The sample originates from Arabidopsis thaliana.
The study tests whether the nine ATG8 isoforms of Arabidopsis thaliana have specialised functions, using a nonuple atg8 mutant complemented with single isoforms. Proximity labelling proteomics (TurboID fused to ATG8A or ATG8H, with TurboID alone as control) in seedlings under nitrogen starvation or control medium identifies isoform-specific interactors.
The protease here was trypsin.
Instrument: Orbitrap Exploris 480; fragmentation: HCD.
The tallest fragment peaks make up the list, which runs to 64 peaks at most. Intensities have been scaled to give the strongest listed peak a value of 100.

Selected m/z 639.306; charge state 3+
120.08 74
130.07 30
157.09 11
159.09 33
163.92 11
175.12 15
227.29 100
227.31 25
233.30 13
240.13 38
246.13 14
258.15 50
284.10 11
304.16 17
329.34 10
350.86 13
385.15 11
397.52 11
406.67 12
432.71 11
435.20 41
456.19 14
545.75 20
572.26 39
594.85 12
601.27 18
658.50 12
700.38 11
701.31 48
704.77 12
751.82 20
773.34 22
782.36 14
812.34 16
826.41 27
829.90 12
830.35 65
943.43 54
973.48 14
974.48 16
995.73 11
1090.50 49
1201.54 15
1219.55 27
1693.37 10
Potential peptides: not identified
Neutral mass: 1914.896 Da